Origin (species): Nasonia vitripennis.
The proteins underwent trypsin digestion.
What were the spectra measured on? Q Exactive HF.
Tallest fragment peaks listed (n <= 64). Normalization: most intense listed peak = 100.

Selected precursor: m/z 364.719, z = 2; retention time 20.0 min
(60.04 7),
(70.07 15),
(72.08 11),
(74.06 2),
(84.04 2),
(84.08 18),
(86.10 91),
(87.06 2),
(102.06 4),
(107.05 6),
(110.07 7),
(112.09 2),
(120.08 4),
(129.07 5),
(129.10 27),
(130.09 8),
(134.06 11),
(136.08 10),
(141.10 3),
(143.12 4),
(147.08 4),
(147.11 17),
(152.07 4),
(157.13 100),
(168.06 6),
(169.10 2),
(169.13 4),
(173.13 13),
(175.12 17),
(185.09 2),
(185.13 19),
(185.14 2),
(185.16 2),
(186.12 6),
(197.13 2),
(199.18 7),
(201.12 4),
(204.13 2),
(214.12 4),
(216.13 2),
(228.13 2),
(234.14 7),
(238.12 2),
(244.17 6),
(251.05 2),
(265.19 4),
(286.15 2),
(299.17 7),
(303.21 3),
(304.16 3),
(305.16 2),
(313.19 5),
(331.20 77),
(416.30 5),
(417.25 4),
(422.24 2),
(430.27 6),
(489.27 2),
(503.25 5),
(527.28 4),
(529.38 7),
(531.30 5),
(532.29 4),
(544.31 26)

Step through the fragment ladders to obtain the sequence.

The precursor is at m/z 364.719, its charge is 2+, and its neutral mass is 727.423 Da.

y-ion ladder, read starting at the C-terminus, from H2O plus a proton (19.018):
y1 147.11: +128.09 = K
y2 234.14: +87.03 = S
y3 331.20: +97.06 = P
y4 430.27: +99.07 = V
y5 544.31: +114.04 = N
Taking the last y ion from MH+ leaves 184.12 = a gap that could be A + L/I

We read the b series from the N-terminus, starting from a proton (1.007):
b2 185.13: +184.12 = a gap that could be A + L/I
b3 299.17: +114.04 = N

What the steps support is [184.12]NVPSK; they leave the rest open.

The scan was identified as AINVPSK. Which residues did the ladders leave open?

Gap 184.12 -> AI (184.121)
Calculated mass 727.423 Da; observed 727.423 Da.

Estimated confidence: 0.99
Fragment assignments:
60.04	imm S
70.07	imm P
72.08	imm V
84.08	imm K-NH3
86.10	imm L/I
87.06	imm N
129.10	y1-H2O+
130.09	y1-NH3+
147.11	y1+
157.13	a2+
169.13	int. VP-CO
185.09	int. PS
185.13	b2+
186.12	int. NV-CO
197.13	int. VP
214.12	int. NV
216.13	y2-H2O+
228.13	int. IN
234.14	y2+
299.17	b3+
313.19	y3-H2O+
331.20	y3+
430.27	y4+
527.28	y5-NH3+
544.31	y5+